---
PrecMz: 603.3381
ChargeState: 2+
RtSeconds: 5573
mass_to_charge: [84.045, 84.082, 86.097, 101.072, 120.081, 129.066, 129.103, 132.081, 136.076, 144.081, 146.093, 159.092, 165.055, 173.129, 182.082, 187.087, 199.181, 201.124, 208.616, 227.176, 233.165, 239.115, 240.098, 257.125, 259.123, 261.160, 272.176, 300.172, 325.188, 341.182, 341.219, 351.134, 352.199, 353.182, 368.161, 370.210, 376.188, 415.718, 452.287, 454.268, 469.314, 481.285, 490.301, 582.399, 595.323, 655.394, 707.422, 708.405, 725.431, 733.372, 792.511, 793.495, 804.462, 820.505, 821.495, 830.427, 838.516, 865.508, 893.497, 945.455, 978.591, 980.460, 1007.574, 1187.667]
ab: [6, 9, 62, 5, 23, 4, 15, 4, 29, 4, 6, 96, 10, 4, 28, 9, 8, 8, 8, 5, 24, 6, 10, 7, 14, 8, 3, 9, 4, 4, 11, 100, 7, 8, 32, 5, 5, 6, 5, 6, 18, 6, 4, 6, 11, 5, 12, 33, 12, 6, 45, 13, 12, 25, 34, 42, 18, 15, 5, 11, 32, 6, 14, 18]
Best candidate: QQIKNILWY
Certainty: 0.99
Mods: none | Formula: C58H88N14O14 | Theoretical neutral mass: 1204.6604 Da | Precursor mass error: +1.0 ppm | Share of listed intensity explained: 51% | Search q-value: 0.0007 | Protein's organism: Homo sapiens | Precursor neutral mass: 1204.662 Da | Residues whose order the peaks leave open: K4-I6
Peak annotations: imm Q-NH3 (84.045), imm K-NH3 (84.082), imm L/I (86.097), a1+ (101.072), imm Y (136.076), imm W (159.092), y1+ (182.082), int. IL-CO (199.181), int. IL (227.176), b2-H2O+ (239.115), b2-NH3+ (240.098), b2+ (257.125), int. LW-CO (272.176), int. LW (300.172), int. NIL (341.219), b3-H2O+ (352.199), b3-NH3+ (353.182), y2+ (368.161), b3+ (370.210), int. IKNI (469.314), b5-NH3+ (595.323), b6-H2O+ (707.422), b6-NH3+ (708.405), b6+ (725.431), b7-H2O+ (820.505), b7-NH3+ (821.495), b7+ (838.516), b8-NH3+ (1007.574)

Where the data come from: Species sampled: Homo sapiens. Recorded for this sample: material: ovarian tumor tissue; clinical group: high-grade serous ovarian carcinoma; extract: MHC class I immunoprecipitated peptides (W6/32). Enzyme: none (no digestion step). The peptides were measured on Q Exactive HF.